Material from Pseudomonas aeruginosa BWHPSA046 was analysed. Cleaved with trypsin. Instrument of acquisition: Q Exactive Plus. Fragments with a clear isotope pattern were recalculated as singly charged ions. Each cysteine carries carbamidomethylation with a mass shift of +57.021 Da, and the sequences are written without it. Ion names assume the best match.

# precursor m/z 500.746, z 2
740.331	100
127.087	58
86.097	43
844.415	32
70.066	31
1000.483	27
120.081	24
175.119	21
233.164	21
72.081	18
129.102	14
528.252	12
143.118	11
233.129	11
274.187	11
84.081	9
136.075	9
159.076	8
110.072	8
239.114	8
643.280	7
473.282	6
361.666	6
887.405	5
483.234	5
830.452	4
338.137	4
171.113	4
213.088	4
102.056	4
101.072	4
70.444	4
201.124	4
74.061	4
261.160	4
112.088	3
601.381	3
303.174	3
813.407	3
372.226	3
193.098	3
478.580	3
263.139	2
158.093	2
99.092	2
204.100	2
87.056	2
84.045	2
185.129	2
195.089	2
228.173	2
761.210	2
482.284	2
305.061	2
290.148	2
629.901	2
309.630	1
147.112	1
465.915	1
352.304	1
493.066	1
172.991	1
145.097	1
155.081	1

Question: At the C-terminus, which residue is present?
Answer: Residue: arginine (R).

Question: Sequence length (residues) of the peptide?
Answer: The peptide has 8 residues.

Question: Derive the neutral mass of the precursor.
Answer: Subtract 1.00728 from the m/z and multiply the result by 2: 999.477 Da.

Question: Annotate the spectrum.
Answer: y1 = 175.12; y4 = 528.25; y5 = 643.28; y6 = 740.33; y7 = 887.41; b2 = 261.16; y1-NH3 = 158.09; y6-H2O++ = 361.67; a2 = 233.16; precursor = 1000.48; internal-PD = 213.09; imm. P = 70.07; imm. E-H2O = 84.05; imm. L/I = 86.10; imm. E = 102.06; imm. H = 110.07; imm. R-NH3 = 112.09; imm. F = 120.08

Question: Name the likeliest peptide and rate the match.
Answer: {"LFPDSHER": "95%"}

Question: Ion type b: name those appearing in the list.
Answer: b2.

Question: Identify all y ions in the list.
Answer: y1, y4, y5, y6 and y7.

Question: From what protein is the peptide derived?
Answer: Xylulose 5-phosphate 3-epimerase (xpkA, A0A0C6EZM6), residues 706 to 713 (not unique: other genes encoding it, 8).